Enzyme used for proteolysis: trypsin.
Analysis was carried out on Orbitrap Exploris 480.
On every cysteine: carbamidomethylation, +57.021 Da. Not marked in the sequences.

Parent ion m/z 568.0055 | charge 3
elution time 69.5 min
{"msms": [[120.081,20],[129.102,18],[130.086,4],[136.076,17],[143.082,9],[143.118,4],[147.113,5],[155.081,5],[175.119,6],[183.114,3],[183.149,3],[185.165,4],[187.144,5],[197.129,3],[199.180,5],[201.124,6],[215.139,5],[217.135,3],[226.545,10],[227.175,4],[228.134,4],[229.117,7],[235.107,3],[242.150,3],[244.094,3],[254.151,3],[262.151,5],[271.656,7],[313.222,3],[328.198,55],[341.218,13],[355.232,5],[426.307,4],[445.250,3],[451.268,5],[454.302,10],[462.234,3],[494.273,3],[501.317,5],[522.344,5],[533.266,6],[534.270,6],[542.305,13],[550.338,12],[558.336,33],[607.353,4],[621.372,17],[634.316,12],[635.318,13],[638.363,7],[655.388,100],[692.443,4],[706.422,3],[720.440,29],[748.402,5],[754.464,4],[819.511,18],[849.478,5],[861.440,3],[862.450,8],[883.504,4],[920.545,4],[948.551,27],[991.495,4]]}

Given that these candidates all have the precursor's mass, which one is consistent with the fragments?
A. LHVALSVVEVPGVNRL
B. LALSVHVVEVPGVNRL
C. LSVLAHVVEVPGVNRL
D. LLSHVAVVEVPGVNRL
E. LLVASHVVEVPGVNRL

Chosen: D (LLSHVAVVEVPGVNRL). In terms of matched b and y ions, the counts are 10 for A, 10 for B, 11 for C, 13 for D and 11 for E.

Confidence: high
Interpreted peaks: y6 = 655.388; y6²⁺ = 328.198; y5 = 558.336; b7 = 720.440; b9 = 948.551; b8 = 819.511; b6 = 621.372; b5 = 550.338; VE internal = 229.117; y6-NH3 = 638.363; LS internal = 201.124; a2 = 199.180; b4 = 451.268; PG internal = 155.081; a5 = 522.344; y4 = 501.317; b2 = 227.175; y8 = 883.504; a7 = 692.443; y7 = 754.464; LS-H2O internal = 183.114; VPG internal = 254.151; b4-H2O²⁺ = 217.135; VP internal = 197.129